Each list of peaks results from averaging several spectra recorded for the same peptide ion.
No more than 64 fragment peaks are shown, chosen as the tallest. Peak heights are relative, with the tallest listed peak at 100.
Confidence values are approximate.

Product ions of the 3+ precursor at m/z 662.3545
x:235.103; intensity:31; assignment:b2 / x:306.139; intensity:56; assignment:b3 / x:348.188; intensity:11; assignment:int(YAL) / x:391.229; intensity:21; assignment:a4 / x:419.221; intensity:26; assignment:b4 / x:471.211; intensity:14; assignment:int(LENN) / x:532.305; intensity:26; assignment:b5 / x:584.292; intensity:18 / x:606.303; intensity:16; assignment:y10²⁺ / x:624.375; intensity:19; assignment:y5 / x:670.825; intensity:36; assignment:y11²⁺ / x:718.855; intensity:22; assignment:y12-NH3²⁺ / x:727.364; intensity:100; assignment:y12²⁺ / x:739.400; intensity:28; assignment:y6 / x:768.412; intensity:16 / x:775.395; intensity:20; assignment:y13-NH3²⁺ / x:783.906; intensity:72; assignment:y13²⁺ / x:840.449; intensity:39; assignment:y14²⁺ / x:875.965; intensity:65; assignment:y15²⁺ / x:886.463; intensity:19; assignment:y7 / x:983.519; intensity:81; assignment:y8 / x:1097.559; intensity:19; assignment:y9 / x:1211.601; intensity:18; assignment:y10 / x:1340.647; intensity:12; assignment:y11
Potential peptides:
#1 AYALILENNPFDQIVHK, 0.99
Calculated monoisotopic mass: 1984.0418 Da
Share of listed intensity explained: 96%
Cleavages seen: 11 of 16
Residues the ladder does not order: A1-Y2, Q13-K17

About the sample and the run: Organism of origin: Zea mays. The fragmentation method was CID.